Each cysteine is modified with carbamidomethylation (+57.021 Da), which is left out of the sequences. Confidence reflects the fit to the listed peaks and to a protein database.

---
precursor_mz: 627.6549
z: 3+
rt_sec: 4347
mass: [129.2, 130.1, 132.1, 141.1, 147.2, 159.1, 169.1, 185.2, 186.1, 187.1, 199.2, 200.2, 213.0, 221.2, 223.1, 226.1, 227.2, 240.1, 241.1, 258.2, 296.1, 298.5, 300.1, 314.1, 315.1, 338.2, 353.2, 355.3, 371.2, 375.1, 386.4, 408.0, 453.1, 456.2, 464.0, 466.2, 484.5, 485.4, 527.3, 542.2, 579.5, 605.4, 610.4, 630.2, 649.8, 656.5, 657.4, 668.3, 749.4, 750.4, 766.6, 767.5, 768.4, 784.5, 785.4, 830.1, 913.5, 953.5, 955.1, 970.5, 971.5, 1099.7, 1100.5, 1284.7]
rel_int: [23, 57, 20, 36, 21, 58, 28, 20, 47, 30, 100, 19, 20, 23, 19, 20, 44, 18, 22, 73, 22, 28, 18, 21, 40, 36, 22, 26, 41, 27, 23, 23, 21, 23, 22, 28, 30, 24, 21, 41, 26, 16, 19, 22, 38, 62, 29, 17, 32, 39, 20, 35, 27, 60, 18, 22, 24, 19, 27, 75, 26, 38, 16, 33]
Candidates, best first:
* LISAVIGQEGEQNGFYR: 99%
Chemical formula: C83H129N23O27; Theoretical neutral mass: 1879.9428 Da; Share of listed intensity explained: 33%; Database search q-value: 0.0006; Protein match: Late sexual development protein (FOXG_13854, A0A0J9VWV5); Observed mass: 1879.943 Da
Identified fragments:
a2 199.2
b2 227.2
y2 338.2
b5 484.5
y4 542.2
b6-18 579.5
y5 656.5
y5 isotope 657.4
y6 784.5
y6 isotope 785.4
y7 913.5
y8 970.5
y8 isotope 971.5
y9 1099.7
y9 isotope 1100.5
y11 1284.7

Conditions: Organism(s): Fusarium oxysporum f. sp. lycopersici 4287. Recorded for this sample: strain: 4287; extract: secreted proteins, 3 kDa cutoff concentrate, in-gel trypsin digest. The digest was prepared with trypsin. Data acquired on LTQ Orbitrap Elite. Fragment tolerance: 0.5 m/z.